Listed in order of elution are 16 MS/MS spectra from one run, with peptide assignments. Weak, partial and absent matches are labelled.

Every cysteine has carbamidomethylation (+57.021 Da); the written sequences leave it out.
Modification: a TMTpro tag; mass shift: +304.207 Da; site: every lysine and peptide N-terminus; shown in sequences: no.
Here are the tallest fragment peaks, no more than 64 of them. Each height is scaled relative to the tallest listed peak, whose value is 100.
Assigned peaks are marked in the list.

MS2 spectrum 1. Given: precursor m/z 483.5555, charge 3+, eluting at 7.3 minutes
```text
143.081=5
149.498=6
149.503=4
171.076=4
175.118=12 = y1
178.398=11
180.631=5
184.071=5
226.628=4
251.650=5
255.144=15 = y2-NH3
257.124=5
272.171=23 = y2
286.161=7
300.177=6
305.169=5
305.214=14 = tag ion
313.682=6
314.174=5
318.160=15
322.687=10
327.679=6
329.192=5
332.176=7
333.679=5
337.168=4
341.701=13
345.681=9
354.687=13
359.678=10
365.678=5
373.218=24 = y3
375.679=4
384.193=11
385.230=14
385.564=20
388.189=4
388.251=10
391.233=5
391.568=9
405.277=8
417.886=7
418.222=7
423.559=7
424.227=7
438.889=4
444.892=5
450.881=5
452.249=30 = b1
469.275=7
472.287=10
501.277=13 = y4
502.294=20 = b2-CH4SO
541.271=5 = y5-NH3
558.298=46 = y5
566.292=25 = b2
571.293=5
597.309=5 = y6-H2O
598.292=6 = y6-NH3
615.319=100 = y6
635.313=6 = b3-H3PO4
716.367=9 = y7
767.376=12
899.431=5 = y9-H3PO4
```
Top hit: M[Oxidation]NS[Phospho]TGGQTPR, almost certain, 99%
Protein match: Protein IWS1 homolog (IWS1, Q96ST2); Protein's organism: Homo sapiens; Order not fixed by the main ion series: none

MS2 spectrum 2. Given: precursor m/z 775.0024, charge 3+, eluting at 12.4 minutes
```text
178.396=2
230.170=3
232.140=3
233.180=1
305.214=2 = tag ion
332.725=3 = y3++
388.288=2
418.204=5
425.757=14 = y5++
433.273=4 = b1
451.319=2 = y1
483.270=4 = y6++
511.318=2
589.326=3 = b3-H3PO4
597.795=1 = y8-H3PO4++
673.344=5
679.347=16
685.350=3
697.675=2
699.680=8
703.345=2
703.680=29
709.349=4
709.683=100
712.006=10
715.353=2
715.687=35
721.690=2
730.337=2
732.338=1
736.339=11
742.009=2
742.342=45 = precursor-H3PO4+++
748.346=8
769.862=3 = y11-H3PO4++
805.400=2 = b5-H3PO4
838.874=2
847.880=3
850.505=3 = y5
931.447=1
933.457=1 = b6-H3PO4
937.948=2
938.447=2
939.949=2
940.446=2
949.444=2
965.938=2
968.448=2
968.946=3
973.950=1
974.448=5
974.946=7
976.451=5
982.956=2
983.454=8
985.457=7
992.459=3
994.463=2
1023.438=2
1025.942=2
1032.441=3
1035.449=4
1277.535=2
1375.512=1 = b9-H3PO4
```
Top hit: QSS[Phospho]SEQCS[Phospho]DGEGRK, about even, 50% or QS[Phospho]SSEQCS[Phospho]DGEGRK, about even, 45%
The site of the modification is ambiguous.
Protein match: Isoform 2 of TBC1 domain family member 4 (TBC1D4, O60343-2); Protein's organism: Homo sapiens

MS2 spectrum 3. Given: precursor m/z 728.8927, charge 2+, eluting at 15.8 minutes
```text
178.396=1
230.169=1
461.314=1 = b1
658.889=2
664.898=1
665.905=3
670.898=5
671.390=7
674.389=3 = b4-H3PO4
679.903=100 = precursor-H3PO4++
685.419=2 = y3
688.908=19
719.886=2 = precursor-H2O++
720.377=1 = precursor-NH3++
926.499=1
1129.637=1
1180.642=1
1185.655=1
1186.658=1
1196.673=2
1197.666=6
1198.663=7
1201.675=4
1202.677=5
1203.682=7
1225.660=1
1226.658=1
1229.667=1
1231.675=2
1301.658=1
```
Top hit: RS[Phospho]GSFSK, about even, 45% or RSGS[Phospho]FSK, about even, 40%
The site of the modification is ambiguous.

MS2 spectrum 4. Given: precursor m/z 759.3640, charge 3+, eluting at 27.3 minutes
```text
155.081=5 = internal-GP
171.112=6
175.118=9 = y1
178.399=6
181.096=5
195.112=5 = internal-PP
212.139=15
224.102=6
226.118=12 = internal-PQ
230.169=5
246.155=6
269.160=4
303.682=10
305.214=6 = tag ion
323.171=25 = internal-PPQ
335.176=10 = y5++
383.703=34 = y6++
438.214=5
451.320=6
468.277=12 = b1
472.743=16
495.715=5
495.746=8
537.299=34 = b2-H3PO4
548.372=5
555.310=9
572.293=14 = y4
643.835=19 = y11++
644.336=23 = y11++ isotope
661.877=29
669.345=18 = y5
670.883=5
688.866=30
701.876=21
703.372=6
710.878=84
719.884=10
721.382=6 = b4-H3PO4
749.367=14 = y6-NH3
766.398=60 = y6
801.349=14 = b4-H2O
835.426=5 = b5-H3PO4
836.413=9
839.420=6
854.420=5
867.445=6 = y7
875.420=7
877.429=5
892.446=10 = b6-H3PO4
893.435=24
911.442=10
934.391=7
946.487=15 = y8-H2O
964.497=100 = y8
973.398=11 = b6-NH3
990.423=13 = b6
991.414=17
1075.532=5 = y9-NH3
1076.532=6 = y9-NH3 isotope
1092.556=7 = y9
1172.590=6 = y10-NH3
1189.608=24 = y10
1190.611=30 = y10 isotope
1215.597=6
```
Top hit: YS[Phospho]PSNGPPQPTPPPHYR, more likely than not, 70% or YSPS[Phospho]NGPPQPTPPPHYR, less likely, 30%
The site of the modification is ambiguous.
Protein match: Protein CBFA2T3 (CBFA2T3, O75081); Protein's organism: Homo sapiens

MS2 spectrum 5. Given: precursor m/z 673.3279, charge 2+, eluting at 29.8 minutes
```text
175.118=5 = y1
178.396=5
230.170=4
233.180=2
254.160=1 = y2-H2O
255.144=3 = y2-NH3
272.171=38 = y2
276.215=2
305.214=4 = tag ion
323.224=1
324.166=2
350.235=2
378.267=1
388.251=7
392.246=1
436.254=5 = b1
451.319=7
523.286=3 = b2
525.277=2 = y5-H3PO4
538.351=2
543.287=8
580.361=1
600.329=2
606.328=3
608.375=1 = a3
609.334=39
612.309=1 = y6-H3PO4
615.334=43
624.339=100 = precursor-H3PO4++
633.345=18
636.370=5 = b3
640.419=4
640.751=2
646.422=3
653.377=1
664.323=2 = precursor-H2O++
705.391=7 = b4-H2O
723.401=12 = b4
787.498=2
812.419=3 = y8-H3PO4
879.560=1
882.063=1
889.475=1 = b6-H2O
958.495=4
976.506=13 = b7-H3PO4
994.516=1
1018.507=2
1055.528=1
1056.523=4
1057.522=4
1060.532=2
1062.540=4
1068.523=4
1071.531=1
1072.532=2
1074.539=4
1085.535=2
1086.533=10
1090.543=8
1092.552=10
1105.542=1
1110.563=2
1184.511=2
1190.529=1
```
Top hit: MSLSPSS[Phospho]PR, more likely than not, 70% or MSLS[Phospho]PSSPR, less likely, 25%
The site of the modification is ambiguous.
Protein match: Ankyrin repeat and LEM domain-containing protein 2 (ANKLE2, Q86XL3); Protein's organism: Homo sapiens

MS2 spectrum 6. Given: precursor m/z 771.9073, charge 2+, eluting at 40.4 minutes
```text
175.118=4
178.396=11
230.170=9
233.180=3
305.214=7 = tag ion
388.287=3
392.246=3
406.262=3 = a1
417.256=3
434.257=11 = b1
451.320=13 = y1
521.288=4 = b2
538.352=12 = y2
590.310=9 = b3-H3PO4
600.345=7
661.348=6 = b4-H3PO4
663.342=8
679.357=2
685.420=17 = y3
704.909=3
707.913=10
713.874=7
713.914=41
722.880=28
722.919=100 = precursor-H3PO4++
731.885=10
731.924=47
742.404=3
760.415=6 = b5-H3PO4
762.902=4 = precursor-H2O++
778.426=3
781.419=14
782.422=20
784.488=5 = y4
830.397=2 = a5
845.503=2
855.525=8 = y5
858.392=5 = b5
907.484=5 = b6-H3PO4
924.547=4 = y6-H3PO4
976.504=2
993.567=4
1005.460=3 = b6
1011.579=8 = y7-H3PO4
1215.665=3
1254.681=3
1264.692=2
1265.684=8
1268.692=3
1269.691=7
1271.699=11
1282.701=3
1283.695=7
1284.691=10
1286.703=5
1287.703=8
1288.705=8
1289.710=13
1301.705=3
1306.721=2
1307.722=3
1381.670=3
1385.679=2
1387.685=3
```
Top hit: ESS[Phospho]AVFSK, almost certain, 98%
Protein match: Breast cancer type 1 susceptibility protein (BRCA1, P38398); Protein's organism: Homo sapiens; Order not fixed by the main ion series: none

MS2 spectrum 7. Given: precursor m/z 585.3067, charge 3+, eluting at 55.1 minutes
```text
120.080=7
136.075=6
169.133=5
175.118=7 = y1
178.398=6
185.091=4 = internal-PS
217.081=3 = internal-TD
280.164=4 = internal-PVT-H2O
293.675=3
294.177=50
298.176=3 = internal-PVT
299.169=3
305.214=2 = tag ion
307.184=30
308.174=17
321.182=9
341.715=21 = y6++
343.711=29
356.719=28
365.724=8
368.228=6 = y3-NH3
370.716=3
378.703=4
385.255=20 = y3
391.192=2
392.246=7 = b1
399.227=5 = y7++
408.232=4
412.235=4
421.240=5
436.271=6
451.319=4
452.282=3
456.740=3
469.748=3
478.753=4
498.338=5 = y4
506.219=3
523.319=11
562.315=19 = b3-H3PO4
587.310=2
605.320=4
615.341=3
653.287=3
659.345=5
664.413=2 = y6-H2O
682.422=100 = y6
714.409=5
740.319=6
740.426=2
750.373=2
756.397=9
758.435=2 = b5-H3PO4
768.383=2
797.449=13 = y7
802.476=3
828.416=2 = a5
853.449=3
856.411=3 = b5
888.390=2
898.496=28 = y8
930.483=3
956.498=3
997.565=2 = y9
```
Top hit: STS[Phospho]PVTDPSIPIR, highly likely, 85% or ST[Phospho]SPVTDPSIPIR, less likely, 10%
The site of the modification is ambiguous.
Protein match: ETS-related transcription factor Elf-4 (ELF4, Q99607); Protein's organism: Homo sapiens; Order not fixed by the main ion series: T2-P4, P8-S9, P11-I12

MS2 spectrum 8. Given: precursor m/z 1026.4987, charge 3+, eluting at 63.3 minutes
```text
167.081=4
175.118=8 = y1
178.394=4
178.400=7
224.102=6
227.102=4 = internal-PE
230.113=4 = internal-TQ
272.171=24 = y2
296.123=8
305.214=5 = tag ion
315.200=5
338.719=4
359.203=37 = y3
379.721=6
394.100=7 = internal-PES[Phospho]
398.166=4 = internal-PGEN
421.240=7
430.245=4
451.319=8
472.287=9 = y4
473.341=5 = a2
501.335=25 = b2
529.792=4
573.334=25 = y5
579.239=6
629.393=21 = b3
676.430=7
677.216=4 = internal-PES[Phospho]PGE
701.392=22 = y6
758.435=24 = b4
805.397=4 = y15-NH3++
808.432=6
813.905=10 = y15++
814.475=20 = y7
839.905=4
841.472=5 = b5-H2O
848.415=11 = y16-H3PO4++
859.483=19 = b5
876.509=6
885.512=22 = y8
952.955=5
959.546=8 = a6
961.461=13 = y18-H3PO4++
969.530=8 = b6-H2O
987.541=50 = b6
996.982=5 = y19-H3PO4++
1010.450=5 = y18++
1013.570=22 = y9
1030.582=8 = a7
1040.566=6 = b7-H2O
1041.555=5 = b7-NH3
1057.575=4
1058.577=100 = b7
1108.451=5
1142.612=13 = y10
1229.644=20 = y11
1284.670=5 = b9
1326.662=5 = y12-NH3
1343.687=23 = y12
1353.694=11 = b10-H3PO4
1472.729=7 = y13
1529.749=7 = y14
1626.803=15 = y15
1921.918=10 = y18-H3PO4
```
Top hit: PVQETQAPES[Phospho]PGENSEQALQTLSPR, almost certain, 99%
Protein match: Mitochondrial antiviral-signaling protein (MAVS, Q7Z434); Protein's organism: Homo sapiens; Order not fixed by the main ion series: P1-V2, P8-E9

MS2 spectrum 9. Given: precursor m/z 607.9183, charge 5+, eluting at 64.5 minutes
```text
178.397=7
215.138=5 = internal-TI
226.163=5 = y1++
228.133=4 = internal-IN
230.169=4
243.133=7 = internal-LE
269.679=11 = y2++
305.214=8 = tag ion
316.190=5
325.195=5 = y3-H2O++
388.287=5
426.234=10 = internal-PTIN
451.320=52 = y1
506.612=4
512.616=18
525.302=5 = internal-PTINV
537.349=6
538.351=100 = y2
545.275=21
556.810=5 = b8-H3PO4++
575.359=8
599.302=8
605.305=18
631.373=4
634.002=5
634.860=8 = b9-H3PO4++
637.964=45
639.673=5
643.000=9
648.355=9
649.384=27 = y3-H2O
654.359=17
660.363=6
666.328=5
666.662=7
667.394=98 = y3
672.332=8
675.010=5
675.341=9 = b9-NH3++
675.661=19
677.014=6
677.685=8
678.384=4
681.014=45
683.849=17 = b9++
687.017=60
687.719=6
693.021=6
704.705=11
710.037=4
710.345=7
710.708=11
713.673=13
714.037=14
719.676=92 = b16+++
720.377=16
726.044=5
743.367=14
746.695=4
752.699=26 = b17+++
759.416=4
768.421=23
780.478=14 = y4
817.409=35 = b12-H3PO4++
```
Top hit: GRLPNNSS[Phospho]RPST[Phospho]PTINVLESK, less likely, 30% or GRLPNNS[Phospho]SRPST[Phospho]PTINVLESK, less likely, 30% or GRLPNNS[Phospho]SRPS[Phospho]TPTINVLESK, less likely, 15% or GRLPNNSS[Phospho]RPS[Phospho]TPTINVLESK, less likely, 15%
The site of the modification is ambiguous.
Protein match: Histone-lysine N-methyltransferase EZH2 (EZH2, Q15910); Protein's organism: Homo sapiens

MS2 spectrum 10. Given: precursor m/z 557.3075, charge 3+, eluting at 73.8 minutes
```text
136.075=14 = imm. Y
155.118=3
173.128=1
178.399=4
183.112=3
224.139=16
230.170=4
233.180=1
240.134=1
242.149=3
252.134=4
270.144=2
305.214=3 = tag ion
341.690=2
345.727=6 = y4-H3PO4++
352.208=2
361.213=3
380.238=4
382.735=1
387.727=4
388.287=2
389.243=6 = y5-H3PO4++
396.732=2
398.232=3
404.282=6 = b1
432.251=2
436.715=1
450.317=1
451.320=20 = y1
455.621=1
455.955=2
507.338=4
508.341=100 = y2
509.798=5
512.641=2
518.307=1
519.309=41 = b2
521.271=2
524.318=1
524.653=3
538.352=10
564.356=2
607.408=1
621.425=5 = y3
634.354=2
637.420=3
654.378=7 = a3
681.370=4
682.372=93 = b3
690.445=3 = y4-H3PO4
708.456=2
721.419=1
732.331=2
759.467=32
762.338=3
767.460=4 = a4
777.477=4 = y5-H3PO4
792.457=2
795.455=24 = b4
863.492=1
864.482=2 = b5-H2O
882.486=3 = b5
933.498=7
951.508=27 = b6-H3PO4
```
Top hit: VDYLSS[Phospho]LGK, highly likely, 90% or VDYLS[Phospho]SLGK, less likely, 10%
The site of the modification is ambiguous.
Protein match: Flotillin-2 (FLOT2, Q14254); Protein's organism: Homo sapiens; Order not fixed by the main ion series: none

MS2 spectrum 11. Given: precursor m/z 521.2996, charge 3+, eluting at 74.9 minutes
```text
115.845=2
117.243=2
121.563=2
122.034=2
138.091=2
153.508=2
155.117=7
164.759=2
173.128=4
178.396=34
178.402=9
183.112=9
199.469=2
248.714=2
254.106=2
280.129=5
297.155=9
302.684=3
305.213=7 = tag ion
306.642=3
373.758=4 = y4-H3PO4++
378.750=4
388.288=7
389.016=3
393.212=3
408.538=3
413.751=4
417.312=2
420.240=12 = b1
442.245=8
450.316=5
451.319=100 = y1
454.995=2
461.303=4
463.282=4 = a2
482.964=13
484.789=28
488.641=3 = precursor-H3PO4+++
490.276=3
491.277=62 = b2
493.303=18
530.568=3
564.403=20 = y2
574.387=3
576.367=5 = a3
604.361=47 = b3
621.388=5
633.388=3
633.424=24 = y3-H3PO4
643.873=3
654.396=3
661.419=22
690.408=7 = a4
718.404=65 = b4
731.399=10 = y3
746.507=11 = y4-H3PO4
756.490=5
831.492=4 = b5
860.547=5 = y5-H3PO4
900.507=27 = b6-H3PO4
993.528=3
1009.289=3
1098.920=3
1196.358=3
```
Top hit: DALNIS[Phospho]IK, almost certain, 99%
Protein match: Zinc finger and BTB domain-containing protein 10 (ZBTB10, Q96DT7); Protein's organism: Homo sapiens; Order not fixed by the main ion series: none

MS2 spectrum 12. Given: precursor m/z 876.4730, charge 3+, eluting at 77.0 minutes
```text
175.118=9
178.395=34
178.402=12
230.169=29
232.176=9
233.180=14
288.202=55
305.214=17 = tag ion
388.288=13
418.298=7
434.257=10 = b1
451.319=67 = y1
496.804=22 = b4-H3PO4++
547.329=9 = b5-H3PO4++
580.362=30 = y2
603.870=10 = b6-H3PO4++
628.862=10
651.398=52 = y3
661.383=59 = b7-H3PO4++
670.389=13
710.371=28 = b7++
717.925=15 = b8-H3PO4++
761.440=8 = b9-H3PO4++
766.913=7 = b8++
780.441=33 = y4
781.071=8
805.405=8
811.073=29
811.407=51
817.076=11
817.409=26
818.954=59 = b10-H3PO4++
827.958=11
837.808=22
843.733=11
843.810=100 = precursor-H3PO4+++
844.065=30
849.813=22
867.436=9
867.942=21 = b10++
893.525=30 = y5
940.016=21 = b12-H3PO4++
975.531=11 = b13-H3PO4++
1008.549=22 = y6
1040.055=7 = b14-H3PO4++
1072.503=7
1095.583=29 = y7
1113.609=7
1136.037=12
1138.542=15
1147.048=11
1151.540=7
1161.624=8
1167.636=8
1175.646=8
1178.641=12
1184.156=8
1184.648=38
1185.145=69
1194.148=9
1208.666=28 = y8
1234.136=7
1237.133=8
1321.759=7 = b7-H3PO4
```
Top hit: EKGS[Phospho]TLDLSDLEAEK, highly likely, 95%
Protein match: Stearoyl-CoA desaturase (SCD, O00767); Protein's organism: Homo sapiens; Order not fixed by the main ion series: K2-D7

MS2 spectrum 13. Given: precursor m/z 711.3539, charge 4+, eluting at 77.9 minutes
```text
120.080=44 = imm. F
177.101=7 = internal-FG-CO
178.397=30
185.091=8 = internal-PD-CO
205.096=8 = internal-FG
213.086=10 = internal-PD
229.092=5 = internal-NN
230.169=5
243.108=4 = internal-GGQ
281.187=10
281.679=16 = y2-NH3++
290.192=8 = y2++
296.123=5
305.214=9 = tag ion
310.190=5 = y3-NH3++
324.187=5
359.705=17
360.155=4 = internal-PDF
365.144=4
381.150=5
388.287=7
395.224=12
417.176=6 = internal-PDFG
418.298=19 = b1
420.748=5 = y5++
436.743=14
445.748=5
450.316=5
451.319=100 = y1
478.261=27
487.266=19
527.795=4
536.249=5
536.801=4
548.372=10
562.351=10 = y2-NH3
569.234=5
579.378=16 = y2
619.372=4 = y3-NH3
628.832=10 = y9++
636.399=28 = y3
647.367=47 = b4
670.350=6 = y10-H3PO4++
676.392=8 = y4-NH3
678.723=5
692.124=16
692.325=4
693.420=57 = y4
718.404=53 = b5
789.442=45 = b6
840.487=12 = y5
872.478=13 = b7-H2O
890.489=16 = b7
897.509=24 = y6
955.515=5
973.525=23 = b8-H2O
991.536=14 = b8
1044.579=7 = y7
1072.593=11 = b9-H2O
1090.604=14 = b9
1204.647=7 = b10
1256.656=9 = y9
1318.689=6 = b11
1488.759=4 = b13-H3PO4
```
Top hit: IGGDAATTVNNST[Phospho]PDFGFGGQK, highly likely, 90% or IGGDAATTVNNS[Phospho]TPDFGFGGQK, less likely, 10%
The site of the modification is ambiguous.
Protein match: Far upstream element-binding protein 2 (KHSRP, Q92945); Protein's organism: Homo sapiens; Order not fixed by the main ion series: G2-D4, S12-T13, P14-D15

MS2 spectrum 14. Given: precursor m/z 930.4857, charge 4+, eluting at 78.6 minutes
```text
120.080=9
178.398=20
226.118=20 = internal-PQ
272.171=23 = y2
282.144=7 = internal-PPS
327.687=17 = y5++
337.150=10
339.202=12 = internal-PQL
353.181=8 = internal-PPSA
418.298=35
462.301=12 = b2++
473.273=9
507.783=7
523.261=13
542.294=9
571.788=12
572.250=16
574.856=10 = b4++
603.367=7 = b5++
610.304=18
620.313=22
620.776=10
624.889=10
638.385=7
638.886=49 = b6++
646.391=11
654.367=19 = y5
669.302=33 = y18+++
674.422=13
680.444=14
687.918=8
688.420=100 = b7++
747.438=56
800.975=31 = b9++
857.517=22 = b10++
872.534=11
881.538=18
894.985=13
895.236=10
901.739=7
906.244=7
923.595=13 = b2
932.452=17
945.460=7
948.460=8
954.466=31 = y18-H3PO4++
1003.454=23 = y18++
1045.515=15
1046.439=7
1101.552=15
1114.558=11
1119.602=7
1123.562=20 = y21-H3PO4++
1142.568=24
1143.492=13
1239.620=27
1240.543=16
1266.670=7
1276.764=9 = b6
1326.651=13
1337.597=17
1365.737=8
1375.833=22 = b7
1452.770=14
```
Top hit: KWPQGAVPQLPPSAPATSEMTTT[Phospho]PERPR, about even, 45% or KWPQGAVPQLPPS[Phospho]APATSEMTTTPERPR, less likely, 10% or KWPQGAVPQLPPSAPATS[Phospho]EMTTTPERPR, less likely, 10% or KWPQGAVPQLPPSAPATSEMTT[Phospho]TPERPR, less likely, 5%
The site of the modification is ambiguous.

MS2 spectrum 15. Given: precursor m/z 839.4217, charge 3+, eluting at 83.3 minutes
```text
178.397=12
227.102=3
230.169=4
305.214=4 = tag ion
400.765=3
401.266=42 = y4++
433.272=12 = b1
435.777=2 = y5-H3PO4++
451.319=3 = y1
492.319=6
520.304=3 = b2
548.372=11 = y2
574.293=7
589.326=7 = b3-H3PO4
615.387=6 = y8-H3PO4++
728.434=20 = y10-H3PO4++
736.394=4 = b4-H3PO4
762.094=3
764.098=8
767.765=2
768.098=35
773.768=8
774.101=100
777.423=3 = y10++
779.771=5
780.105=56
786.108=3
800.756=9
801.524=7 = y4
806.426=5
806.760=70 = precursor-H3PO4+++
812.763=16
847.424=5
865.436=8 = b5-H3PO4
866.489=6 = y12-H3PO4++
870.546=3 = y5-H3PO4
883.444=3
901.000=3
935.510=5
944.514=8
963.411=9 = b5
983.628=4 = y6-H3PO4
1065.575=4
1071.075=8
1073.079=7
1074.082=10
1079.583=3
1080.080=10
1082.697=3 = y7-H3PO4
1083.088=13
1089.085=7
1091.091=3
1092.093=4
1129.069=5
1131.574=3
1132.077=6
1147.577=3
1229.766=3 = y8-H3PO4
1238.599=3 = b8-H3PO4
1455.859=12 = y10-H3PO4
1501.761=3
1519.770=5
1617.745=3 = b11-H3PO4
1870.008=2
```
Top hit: QSS[Phospho]FEPEFVIS[Phospho]PRPK, almost certain, 98%
Protein match: RecQ-mediated genome instability protein 1 (RMI1, Q9H9A7); Protein's organism: Homo sapiens; Order not fixed by the main ion series: S3-E5, P6-S11, P12-R13

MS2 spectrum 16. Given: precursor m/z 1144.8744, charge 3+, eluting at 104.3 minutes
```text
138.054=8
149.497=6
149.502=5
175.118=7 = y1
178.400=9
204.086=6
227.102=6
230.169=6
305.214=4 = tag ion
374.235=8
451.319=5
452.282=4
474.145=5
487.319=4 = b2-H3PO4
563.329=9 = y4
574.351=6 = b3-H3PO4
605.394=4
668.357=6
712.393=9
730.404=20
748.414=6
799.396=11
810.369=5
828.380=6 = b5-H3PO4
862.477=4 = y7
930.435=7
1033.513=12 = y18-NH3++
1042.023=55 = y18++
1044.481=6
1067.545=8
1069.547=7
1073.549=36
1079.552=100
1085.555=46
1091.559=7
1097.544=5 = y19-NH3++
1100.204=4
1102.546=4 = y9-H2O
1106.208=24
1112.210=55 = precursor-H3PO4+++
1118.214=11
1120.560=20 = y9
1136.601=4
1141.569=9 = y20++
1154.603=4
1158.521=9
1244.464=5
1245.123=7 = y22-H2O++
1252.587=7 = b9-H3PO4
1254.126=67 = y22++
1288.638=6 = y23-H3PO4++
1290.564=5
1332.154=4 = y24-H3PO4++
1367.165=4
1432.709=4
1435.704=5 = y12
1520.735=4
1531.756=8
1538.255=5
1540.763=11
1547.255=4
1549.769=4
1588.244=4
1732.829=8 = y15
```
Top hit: S[Phospho]LSSS[Phospho]PQAQPPRPAELSDEEVAELFQR, about even, 55% or SLS[Phospho]SS[Phospho]PQAQPPRPAELSDEEVAELFQR, less likely, 25%
The site of the modification is ambiguous.
Protein match: GRIP1-associated protein 1 (GRIPAP1, Q4V328); Protein's organism: Homo sapiens

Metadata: The sample was sourced from Homo sapiens. Sample details: extract: phosphopeptide enrichment (Fe-NTA). Protease for the digest: trypsin. The mass spectrometer used was Orbitrap Fusion Lumos, with HCD as the fragmentation method.